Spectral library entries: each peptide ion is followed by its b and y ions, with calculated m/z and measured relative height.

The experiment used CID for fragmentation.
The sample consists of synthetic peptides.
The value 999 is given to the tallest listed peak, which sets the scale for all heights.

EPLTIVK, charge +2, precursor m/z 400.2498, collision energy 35
147.113(230) y1+
227.103(11) b2+
246.181(961) y2+
287.202(253) y5++
340.187(12) b3+
359.265(999) y3+
441.234(2) b4+
460.313(861) y4+
554.318(5) b5+
573.397(227) y5+
653.387(26) b6+
670.450(9) y6+

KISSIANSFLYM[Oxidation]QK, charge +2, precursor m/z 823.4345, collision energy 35
242.186(29) b2+
275.171(37) y2+
329.218(40) b3+
401.227(10) b8++
416.250(29) b4+
422.207(249) y3+
466.731(17) y7++
523.752(4) y8++
529.334(224) b5+
531.303(14) b10++
559.271(11) y9++
585.270(423) y4+
600.372(162) b6+
612.835(7) b11++
615.813(17) y10++
659.329(16) y11++
686.352(19) b12++
698.354(309) y5+
702.845(10) y12++
714.414(136) b7+
750.382(19) b13++
759.387(108) y13++
801.446(124) b8+
845.423(245) y6+
932.455(374) y7+
948.515(177) b9+
1046.498(561) y8+
1061.599(393) b10+
1117.535(999) y9+
1224.662(316) b11+
1230.619(166) y10+
1317.651(163) y11+
1371.698(116) b12+
1404.683(629) y12+
1499.756(55) b13+
1517.767(146) y13+

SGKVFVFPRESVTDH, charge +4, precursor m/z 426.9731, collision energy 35
136.055(2) y2++
137.081(1) b3++
145.061(1) b2+
156.077(38) y1+
186.579(8) y3++
236.114(3) y4++
260.150(15) b5++
271.104(8) y2+
273.156(53) b3+
279.630(2) y5++
309.684(105) b6++
314.154(104) y8+++
340.199(8) b9+++
344.151(6) y6++
363.177(233) y9+++
372.151(57) y3+
372.224(57) b4+
383.213(262) b10+++
383.218(262) b7++
396.200(21) y10+++
412.224(38) b11+++
422.201(3) y7++
431.745(1) b8++
445.223(9) y11+++
445.247(9) b12+++
470.728(999) y8++
471.220(682) y4+
478.245(3) y12+++
509.795(3) b9++
517.272(13) b14+++
519.293(112) b5+
520.944(40) y13+++
539.951(56) y14+++
544.262(710) y9++
558.252(4) y5+
574.317(8) b10++
593.796(90) y10++
617.833(33) b11++
618.361(330) b6+
667.330(18) y11++
667.367(18) b12++
687.294(1) y6+
765.429(15) b7+

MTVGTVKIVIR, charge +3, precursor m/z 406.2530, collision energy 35
144.605(1) y2++
175.119(11) y1+
194.139(2) y3++
233.095(118) b2+
250.681(21) y4++
288.203(22) y2+
332.164(6) b3+
359.202(16) b7++
364.263(9) y6++
387.271(87) y3+
389.185(22) b4+
414.787(11) y7++
443.298(198) y8++
465.278(5) b9++
490.233(6) b5+
492.832(658) y9++
500.355(57) y4+
521.820(7) b10++
543.356(999) y10++
589.301(9) b6+
628.450(10) y5+
717.396(9) b7+
727.519(4) y6+
828.567(1) y7+
830.480(2) b8+
885.588(3) y8+
929.549(1) b9+